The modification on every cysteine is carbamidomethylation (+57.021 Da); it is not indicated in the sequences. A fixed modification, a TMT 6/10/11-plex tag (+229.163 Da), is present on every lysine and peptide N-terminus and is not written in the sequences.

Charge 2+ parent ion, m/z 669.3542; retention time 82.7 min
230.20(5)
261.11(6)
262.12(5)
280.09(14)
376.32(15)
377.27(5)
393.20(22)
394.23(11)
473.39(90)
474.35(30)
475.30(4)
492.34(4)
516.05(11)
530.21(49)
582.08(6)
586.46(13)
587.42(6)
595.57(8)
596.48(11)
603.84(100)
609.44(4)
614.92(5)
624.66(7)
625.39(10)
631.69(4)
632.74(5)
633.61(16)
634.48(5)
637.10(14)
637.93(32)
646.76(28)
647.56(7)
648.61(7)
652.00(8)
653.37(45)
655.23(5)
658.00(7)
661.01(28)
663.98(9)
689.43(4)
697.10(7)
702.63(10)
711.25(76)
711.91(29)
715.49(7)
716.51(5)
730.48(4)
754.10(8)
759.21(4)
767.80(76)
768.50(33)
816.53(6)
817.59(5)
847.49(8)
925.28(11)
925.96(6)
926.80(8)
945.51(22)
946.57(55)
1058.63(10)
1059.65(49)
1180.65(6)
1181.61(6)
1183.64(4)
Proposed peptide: LVQM(+15.99)EVLM(+15.99)N - 0.98
Molecular formula: C54[13C]4H101N12[15N]O18S2; Calculated monoisotopic mass: 1336.6934 Da; Mass error: +0.4 ppm; Backbone bonds with an ion: 4 of 8; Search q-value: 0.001; Organism: Homo sapiens; Order not fixed by the main ion series: L1-Q3, M4-E5, M8-N9
What each peak is:
y2	280.09
y3	393.20
y4	492.34
y6	768.50
b6	945.51
b7	1058.63
a4	689.43

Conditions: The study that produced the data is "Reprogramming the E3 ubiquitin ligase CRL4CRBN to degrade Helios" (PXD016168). The sample was obtained from Homo sapiens. Experimental condition: run type: fraction series; strain: Jurkat; material: cells; health: T-cell acute lymphoblastic leukemia cell line; time: 4 hours; tmt channels: vehicle (DMSO) x3, ALV1 1 µM, ALV2 1 µM; fraction: 9. Protease used: trypsin. Instrument: Orbitrap Fusion Lumos; fragmentation: CID. Low-resolution MS/MS; allow 0.5 m/z on fragment masses.